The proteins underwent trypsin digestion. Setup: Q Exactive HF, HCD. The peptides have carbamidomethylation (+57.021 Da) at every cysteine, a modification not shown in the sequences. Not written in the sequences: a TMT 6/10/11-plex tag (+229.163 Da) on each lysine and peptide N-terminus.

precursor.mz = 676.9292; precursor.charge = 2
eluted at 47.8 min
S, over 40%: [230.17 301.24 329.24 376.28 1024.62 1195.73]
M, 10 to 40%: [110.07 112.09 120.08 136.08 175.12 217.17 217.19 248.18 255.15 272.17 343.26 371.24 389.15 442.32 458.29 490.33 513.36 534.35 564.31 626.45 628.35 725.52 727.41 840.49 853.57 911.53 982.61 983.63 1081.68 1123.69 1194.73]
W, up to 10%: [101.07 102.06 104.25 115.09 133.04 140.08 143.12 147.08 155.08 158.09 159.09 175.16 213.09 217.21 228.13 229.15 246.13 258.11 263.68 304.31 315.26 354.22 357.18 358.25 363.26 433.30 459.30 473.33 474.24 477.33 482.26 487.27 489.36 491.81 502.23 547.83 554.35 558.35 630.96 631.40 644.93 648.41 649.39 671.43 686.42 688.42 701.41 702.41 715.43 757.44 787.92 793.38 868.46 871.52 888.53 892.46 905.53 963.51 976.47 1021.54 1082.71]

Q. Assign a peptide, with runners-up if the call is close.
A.
1. VLALVQEVPR, probability 99%

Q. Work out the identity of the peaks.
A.
y1: 175.12
y2: 272.17
y3: 371.24
y5: 628.35
y6: 727.41
y7: 840.49
y8: 911.53
y9: 1024.62
b1: 329.24
b2: 442.32
b3: 513.36
b4: 626.45
b5: 725.52
b6: 853.57
b7: 982.61
b8: 1081.68
y1-17: 158.09
y2-17: 255.15
y3-17: 354.22
a1: 301.24
int. VQ: 228.13
int. QE: 258.11
int. VQE: 357.18
immonium Q: 101.07
immonium E: 102.06
immonium R-17: 112.09
intact tag: 230.17

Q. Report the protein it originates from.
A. Phosphoinositide 3-kinase regulatory subunit 4 (Pik3r4, P0C0R5), residues 444 to 453.

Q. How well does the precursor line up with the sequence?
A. Error in ppm: +3.6 (calculated m/z 676.9268).

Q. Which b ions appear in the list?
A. b1, b2, b3, b4, b5, b6, b7 and b8.